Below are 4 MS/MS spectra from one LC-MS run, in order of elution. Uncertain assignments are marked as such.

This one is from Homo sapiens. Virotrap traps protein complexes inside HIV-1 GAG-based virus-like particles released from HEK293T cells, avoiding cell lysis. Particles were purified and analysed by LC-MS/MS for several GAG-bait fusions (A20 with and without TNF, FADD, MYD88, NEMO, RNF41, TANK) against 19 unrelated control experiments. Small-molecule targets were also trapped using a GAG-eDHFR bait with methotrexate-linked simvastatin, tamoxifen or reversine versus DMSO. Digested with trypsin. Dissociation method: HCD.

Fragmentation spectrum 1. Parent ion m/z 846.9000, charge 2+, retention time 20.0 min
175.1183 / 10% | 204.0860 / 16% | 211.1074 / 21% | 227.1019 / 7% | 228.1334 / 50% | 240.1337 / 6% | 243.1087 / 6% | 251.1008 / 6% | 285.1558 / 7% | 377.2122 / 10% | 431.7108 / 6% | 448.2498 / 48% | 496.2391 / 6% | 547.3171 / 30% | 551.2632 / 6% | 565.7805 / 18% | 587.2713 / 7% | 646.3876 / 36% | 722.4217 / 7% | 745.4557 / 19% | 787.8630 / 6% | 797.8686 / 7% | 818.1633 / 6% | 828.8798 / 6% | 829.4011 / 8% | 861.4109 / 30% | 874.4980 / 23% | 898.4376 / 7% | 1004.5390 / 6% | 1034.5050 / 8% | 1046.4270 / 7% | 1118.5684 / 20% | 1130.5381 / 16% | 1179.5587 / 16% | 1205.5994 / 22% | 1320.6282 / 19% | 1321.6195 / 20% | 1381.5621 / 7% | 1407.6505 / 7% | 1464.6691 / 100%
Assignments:
y1 +R: 175.12
y3 +TT: 377.21
y4 +A: 448.25
y5 +V: 547.32
y6 +V: 646.39
y7 +V: 745.46
y8 +E: 874.50
y10 +DE: 1118.57
y11 +S: 1205.60
y12 +D: 1320.63
y13 +S: 1407.65
y14 +G: 1464.67
b2 +VQ: 228.13
b3 +G: 285.16
b10: 1046.43
y15-H2O^2: 787.86
b2-NH3: 211.11
Rank 1: VQGSDSDEEVVVATTR as its M+1 isotope
Chance of being right: 90%
Cleavages seen: 12 of 15
Species: Homo sapiens

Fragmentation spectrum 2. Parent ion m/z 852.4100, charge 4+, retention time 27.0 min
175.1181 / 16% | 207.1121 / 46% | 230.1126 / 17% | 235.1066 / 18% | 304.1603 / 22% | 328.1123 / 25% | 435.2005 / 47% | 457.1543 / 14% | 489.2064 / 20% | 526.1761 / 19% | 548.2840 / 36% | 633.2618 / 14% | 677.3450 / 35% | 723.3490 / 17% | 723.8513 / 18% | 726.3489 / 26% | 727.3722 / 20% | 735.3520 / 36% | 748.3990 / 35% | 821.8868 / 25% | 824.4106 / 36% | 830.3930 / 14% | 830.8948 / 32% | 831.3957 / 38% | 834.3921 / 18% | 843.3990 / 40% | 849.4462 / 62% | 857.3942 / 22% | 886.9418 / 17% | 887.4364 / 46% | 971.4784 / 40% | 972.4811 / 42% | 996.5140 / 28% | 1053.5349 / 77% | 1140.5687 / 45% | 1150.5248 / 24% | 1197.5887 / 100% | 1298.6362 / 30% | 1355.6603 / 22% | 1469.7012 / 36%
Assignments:
y1 +R: 175.12
y2 +E: 304.16
y3 +M: 435.20
y4 +L: 548.28
y6 +SL: 748.40
y7 +T: 849.45
y8 +F: 996.51
y9 +G: 1053.53
y10 +S: 1140.57
y11 +G: 1197.59
y12 +T: 1298.64
y13 +G: 1355.66
y15 +GG: 1469.70
y15^2: 735.35
y15-H2O^2: 726.35
b15-H2O^2: 843.40
internal-SF-CO: 207.11
internal-SF: 235.11
Rank 1: LSDQC[Carbamidomethyl]TGLQGFLVFHSFGGGTGSGFTSLLMER
Chance of being right: 85%
Also possible: other (15%)
Precursor mass error: -0.4 ppm
Cleavages seen: 13 of 31

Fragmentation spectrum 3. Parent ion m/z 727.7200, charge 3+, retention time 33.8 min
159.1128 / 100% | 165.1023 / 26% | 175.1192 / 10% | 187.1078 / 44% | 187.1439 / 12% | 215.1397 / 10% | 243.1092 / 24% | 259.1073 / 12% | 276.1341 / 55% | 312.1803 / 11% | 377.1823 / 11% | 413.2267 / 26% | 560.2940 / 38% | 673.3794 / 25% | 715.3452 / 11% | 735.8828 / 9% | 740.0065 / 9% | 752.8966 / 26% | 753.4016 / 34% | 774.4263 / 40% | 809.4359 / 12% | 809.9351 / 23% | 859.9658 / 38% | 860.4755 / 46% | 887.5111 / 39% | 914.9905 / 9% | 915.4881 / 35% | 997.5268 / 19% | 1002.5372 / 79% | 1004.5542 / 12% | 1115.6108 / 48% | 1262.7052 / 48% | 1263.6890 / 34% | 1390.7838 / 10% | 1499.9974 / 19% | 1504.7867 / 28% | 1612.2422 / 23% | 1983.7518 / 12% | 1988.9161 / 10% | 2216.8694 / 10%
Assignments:
y1 +R: 175.12
y2 +H: 312.18
y3 +T: 413.23
y4 +F: 560.29
y5 +L: 673.38
y6 +T: 774.43
y7 +L: 887.51
y8 +D: 1002.54
y9 +L: 1115.61
y12 +NQF: 1504.79
y12^2: 752.90
y13^2 +I: 809.44
y14^2 +T: 859.97
y16^2 +FQ: 997.53
b2 +SV: 187.11
y15-H2O^2: 914.99
y15-NH3^2: 915.49
a2: 159.11
internal-TI-CO: 187.14
internal-TI: 215.14
internal-NQ: 243.11
internal-FQ: 276.13
internal-FQT: 377.18
y12^2 isotope: 753.40
y13^2 isotope: 809.94
Rank 1: SVFQTINQFLDLTLFTHR as its M+1 isotope
Chance of being right: 90%
Cleavages seen: 13 of 17
Species: Homo sapiens

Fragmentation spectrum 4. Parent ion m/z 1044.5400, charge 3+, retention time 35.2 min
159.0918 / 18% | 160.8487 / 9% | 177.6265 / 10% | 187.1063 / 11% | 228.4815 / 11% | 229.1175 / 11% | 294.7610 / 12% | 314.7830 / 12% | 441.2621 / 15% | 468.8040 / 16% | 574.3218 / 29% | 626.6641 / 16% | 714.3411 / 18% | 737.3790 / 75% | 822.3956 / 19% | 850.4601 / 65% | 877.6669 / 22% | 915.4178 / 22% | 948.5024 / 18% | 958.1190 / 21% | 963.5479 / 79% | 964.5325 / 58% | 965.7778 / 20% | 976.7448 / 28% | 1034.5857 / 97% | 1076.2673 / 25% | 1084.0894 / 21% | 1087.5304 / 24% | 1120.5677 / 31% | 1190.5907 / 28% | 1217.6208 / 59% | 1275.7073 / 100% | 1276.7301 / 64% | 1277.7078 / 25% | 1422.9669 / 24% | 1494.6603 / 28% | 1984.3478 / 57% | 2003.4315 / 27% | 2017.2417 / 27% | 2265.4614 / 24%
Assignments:
y5: 574.32
y6 +Y: 737.38
y7 +I: 850.46
y8 +L: 963.55
y9 +A: 1034.59
y12 +GAL: 1275.71
b6: 714.34
b12: 1494.66
Rank 1: NKDQEVNFQEYVTFLGALALIYNEALK as its M+1 isotope
Chance of being right: 80%
Also possible: other (20%)